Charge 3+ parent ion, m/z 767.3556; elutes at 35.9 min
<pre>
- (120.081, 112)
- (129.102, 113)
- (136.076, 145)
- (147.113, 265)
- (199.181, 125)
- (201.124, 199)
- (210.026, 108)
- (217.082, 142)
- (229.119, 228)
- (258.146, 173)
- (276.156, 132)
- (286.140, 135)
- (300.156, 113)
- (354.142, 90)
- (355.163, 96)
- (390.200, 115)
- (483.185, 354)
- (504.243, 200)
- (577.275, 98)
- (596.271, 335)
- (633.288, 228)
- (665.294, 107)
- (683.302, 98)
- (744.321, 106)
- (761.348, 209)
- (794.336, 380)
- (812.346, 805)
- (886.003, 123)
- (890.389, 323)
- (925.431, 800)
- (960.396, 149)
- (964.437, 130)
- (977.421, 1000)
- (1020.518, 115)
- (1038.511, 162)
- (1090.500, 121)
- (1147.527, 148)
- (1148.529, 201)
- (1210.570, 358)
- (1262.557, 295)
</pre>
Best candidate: SEHEISEIIDGLSEQENNEK
Assignment confidence: confident
Lower-ranked matches: none close
Modifications: none | Formula: C94H150N26O41 | Theoretical neutral mass: 2299.0452 Da | Mass error: -0.1 ppm | Intensity explained: 88% | Backbone bonds with an ion: 18 of 19 | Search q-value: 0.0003 | Protein match: Nuclear receptor corepressor 1 (NCOR1, O75376) | Protein positions: 376-395 | Species: Homo sapiens | Residues whose order the peaks leave open: S1-E2
Fragment annotation:
m/z 147.113: y1
m/z 276.156: y2
m/z 390.200: y3
m/z 504.243: y4
m/z 633.288: y5
m/z 761.348: y6
m/z 890.389: y7
m/z 977.421: y8
m/z 1090.500: y9
m/z 1147.527: y10
m/z 1262.557: y11
m/z 217.082: b2
m/z 354.142: b3
m/z 483.185: b4
m/z 596.271: b5
m/z 683.302: b6
m/z 812.346: b7
m/z 925.431: b8
m/z 1038.511: b9
m/z 577.275: b10(2+)
m/z 1210.570: b11
m/z 129.102: y1-H2O
m/z 258.146: y2-H2O
m/z 744.321: y6-NH3
m/z 960.396: y8-NH3
m/z 665.294: b6-H2O
m/z 794.336: b7-H2O
m/z 201.124: internal IS
m/z 229.119: internal ID
m/z 286.140: internal IDG
m/z 1148.529: y10 iso1

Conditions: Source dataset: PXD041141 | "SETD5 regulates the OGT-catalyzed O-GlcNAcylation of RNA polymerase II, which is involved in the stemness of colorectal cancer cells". The sample derives from Homo sapiens. The sample: strain: HEK293T; material: cells, anti-FLAG immunoprecipitate (SETD5 gel band); genotype: Flag-SETD5 and OGT overexpression; treatment: Thiamet-G (OGA inhibitor); extract: anti-FLAG immunoprecipitation, in-gel tryptic digest. Peptides were generated by digestion with trypsin. Acquired on Orbitrap Fusion Lumos with HCD.